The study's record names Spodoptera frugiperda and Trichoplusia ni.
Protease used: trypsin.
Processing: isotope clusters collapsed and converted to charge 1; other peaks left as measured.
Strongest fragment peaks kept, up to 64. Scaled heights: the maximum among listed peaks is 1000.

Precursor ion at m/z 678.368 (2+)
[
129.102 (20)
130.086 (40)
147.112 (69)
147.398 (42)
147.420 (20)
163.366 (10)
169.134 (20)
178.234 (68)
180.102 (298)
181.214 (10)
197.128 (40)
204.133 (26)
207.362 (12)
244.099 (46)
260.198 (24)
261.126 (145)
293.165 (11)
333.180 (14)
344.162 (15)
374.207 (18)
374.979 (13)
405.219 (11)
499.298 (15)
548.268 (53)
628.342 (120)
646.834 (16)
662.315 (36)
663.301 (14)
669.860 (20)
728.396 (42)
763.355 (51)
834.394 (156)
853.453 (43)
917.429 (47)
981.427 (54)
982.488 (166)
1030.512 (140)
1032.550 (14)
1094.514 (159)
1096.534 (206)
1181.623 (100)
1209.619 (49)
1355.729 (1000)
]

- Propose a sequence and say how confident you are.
  TRLQEPGAENIK
Confidence: 99%

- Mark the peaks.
  y_1-18: 129.102
y_1-17: 130.086
y_1: 147.112
y_2: 260.198
b_4: 499.298
b_5: 628.342
parent-17^2: 669.860
y_7: 728.396
b_8: 853.453
b_9: 982.488
b_10: 1096.534
a_11: 1181.623
b_11: 1209.619
parent: 1355.729

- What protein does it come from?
  ATP synthase subunit gamma (LOC113503155, A0A7E5WKB5, Trichoplusia ni), residues 115 to 126.

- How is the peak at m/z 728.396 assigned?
  Peak at m/z 728.396, assigned y_7: the last 7 residues (PGAENIK), charge 1+.